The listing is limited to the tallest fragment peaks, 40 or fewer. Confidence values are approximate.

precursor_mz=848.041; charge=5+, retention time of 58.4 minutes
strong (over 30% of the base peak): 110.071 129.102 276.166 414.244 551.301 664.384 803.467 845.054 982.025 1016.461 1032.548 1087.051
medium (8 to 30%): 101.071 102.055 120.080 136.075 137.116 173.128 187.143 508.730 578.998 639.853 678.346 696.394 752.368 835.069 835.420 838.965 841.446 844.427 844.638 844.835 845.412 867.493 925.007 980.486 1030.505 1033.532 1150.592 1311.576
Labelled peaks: 414.244: y(4); 551.301: y(5) +H; 664.384: y(6) +L; 1150.592: y(10); 639.853: y(11)^2 +K; 696.394: y(12)^2 +L; 803.467: y(14)^2 +TI; 838.965: y(15)^2 +A; 867.493: y(16)^2 +G; 925.007: y(17)^2 +D; 982.025: y(18)^2 +N; 1032.548: y(19)^2 +T; 844.427: b(16)^2; 1030.505: b(20)^2; 1087.051: b(21)^2 +I; 835.069: b(24)^3 +TND; 835.420: b(16)-18^2; 844.638: p-17^5; 101.071: immonium Q; 110.071: immonium H; 844.835: p-17^5 iso1
Top hit: TSLGPKGMDKMIQDGKGDVTITNDGATILKQMQVLHPAAR - 90%
PTMs: none
Formula: C180H307N53O58S3
Theoretical neutral mass: 4235.1865 Da
Matched intensity: 57%
Bond coverage: 14 of 39
Protein match: T-complex protein 1 subunit delta (CCT4, P50991)
Location: 50-89
Taxon: Homo sapiens
Precursor neutral mass: 4235.169 Da

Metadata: Source organism: Homo sapiens. Conditions of this sample: material: cell lysate; method: SILAC, Q Exactive; silac pair: MCF-10A vs MCF-7. For digestion, trypsin was used. Dissociation method: HCD.